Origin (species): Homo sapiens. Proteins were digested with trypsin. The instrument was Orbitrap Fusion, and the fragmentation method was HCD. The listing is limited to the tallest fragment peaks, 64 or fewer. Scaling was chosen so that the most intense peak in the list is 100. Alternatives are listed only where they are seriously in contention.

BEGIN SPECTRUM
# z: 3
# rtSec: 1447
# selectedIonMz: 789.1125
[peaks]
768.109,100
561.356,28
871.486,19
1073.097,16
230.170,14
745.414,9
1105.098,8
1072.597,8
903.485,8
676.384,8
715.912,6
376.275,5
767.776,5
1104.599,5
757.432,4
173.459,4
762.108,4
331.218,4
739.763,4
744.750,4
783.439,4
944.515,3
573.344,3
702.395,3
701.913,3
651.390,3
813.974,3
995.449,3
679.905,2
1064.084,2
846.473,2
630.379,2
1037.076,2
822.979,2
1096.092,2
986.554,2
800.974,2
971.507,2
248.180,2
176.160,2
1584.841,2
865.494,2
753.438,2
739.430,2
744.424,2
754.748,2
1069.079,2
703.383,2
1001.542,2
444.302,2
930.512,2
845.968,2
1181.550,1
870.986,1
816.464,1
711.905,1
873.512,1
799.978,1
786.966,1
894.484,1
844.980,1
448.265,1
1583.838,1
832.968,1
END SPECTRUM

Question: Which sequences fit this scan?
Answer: [TMT6plex]-TIEELEK[TMT6plex]EM[Oxidation]LNGQK[TMT6plex]
Estimated probability: 0.99

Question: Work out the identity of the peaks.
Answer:
m/z 230.170: intact tag
m/z 331.218: b1
m/z 376.275: y1
m/z 444.302: b2
m/z 561.356: y3
m/z 573.344: b3
m/z 651.390: b7(2+)
m/z 715.912: b8(2+)
m/z 767.776: precursor-CH4SO(3+)
m/z 783.439: precursor-NH3(3+)
m/z 845.968: b10(2+)
m/z 846.473: b10(2+) 13C
m/z 894.484: b11-NH3(2+)
m/z 944.515: b6